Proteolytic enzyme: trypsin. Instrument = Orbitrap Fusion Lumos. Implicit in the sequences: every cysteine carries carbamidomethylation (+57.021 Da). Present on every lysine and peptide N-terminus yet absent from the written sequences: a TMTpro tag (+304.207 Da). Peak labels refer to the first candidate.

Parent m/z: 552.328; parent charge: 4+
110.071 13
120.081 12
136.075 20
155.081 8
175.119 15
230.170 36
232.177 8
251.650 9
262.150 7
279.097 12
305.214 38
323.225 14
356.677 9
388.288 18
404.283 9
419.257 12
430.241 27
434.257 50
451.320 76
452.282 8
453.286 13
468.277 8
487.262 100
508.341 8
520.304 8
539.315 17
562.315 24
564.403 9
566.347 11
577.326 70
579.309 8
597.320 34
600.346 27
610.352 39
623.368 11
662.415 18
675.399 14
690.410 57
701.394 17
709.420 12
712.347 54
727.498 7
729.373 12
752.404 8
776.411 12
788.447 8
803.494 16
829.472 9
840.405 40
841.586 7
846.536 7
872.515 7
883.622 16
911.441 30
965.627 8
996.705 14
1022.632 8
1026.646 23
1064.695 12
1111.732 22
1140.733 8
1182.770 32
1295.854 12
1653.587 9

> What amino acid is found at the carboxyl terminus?
Lysine [K].

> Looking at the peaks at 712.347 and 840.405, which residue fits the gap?
Gap 128.058: glutamine (Q), residue mass 128.059.

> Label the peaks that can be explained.
451.320 [y1+] | 883.622 [y2+] | 996.705 [y3+] | 1111.732 [y4+] | 1182.770 [y5+] | 1295.854 [y6+] | 434.257 [b1+] | 597.320 [b2+] | 712.347 [b3+] | 840.405 [b4+] | 911.441 [b5+] | 579.309 [b2-H2O+] | 136.075 [immonium Y] | 305.214 [intact tag]

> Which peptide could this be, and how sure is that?
EYDQALADLKK
Chance of being right: 99%

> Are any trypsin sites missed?
The number of missed sites is 1: after K10.

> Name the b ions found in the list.
b1, b2, b3, b4 and b5.

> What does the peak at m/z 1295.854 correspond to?
The peak at m/z 1295.854 belongs to y6+, i.e. the last 6 residues (LADLKK), charge 1+.